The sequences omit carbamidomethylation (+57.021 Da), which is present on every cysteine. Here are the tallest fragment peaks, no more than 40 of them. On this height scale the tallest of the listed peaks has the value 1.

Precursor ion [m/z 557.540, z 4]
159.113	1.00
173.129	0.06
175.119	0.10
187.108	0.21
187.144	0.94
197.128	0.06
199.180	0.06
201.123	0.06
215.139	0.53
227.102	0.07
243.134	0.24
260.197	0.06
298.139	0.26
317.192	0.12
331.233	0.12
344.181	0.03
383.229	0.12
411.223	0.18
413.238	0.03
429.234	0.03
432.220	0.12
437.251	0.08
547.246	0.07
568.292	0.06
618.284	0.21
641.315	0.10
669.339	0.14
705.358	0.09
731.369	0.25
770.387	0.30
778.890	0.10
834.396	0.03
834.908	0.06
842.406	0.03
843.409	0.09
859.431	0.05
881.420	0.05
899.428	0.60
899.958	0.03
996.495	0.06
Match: SVELIEFKGLDHQLADDAAR (99%)
Formula: C97H155N27O33
Theoretical neutral mass: 2226.1281 Da
Intensity explained: 54%
Bonds covered: 13 of 19
Protein: Acylamino-acid-releasing enzyme (CCNA_03355, A0A0H3CC42)
Residues: 625-644
Protein's organism: Caulobacter vibrioides
Precursor neutral mass: 2226.131 Da
Fragment ions:
159.113: a2
175.119: y1
187.108: b2
243.134: int EL
298.139: b3-H2O
317.192: y3
411.223: b4-H2O
429.234: b4
432.220: y4
547.246: y5
618.284: y6
641.315: y12^2
705.358: y13^2
731.369: y7
770.387: y14-NH3^2
778.890: y14^2
834.908: y15-NH3^2
842.406: y8-NH3
843.409: y15^2
859.431: y8
899.958: y16^2
Likely co-fragmented peptide: TLETTMVYR (2+, m/z 557.29): b2 215.139, b3 344.181, y3 437.251, y4 568.292, y5 669.339, y7 899.428

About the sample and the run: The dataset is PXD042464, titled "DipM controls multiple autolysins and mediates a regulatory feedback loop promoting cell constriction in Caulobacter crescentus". The specimen is from Caulobacter vibrioides. The peptides result from digestion with trypsin. MS2 spectra: HCD, acquired on Q Exactive Plus.